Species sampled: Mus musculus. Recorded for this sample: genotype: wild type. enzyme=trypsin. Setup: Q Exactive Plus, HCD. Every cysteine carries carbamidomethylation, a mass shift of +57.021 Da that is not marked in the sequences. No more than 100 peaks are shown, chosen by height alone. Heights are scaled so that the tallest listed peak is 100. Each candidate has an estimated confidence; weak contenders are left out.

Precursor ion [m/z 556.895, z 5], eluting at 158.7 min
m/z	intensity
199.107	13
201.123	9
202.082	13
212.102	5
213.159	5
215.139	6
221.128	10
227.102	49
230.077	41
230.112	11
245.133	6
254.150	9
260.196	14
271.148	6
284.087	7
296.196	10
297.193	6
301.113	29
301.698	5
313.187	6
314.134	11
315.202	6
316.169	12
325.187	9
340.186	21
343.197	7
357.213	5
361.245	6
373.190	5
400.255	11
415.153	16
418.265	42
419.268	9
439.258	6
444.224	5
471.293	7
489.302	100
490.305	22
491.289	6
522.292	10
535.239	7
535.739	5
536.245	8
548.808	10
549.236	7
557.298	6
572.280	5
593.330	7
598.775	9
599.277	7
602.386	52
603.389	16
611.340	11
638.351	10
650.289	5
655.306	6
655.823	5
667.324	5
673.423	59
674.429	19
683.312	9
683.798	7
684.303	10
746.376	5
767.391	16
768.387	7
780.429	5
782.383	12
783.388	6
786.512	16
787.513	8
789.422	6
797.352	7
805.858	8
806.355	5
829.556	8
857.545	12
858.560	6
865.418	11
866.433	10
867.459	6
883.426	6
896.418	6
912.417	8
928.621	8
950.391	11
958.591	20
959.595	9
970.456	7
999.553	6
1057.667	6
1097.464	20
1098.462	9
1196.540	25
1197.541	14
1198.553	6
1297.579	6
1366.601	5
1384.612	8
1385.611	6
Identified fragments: 260.196 y2 +LK | 361.245 y3 +T | 418.265 y4 +G | 489.302 y5 +A | 602.386 y6 +I | 301.698 y6 2+ | 673.423 y7 +A | 786.512 y8 +L | 857.545 y9 +A | 958.591 y10 +T | 1057.667 y11 +V | 230.077 b2 +ND | 301.113 b3 +A | 415.153 b4 +N | 950.391 b9 | 1097.464 b10 +F | 549.236 b10 2+ | 1196.540 b11 +V | 598.775 b11 2+ | 1297.579 b12 +T | 1384.612 b13 +S | 805.858 b15 2+ +PE | 400.255 y4-H2O | 201.123 y4-NH3 2+ | 471.293 y5-H2O | 284.087 b3-NH3 | 1366.601 b13-H2O | 683.798 b13-H2O 2+ | 684.303 b13-NH3 2+ | 797.352 b15-NH3 2+ | 202.082 a2 | 199.107 int PE-CO | 212.102 int NP | 213.159 int IV | 215.139 int TL | 227.102 int PE | 230.112 int AGT | 313.187 int AIAG | 314.134 int SPE | 340.186 int PEI | 343.197 int IAGT | 357.213 int TALA | 439.258 int PEIV | 536.245 int PETHA | 611.340 int PEIVTA | 683.312 int PETHAF | 419.268 y4 isotope | 490.305 y5 isotope | 599.277 b11 2+ isotope | 603.389 y6 isotope | 674.429 y7 isotope | 787.513 y8 isotope | 806.355 b15 2+ isotope | 959.595 y10 isotope | 1098.462 b10 isotope | 1197.541 b11 isotope | 1198.553 b11 2nd isotope | 1385.611 b13 isotope
Candidate peptides:
1. NDANPETHAFVTSPEIVTALAIAGTLK - 99%
Modifications: none
Molecular formula: C123H198N32O41
Backbone bonds with an ion: 19 of 26
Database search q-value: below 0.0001
Source protein: Aconitate hydratase, mitochondrial (Aco2, Q99KI0)
Residues: 480-506
Species: Mus musculus
Precursor neutral mass: 2779.439 Da
Residues whose order the peaks leave open: N1-D2, P5-A9, P14-E15, L26-K27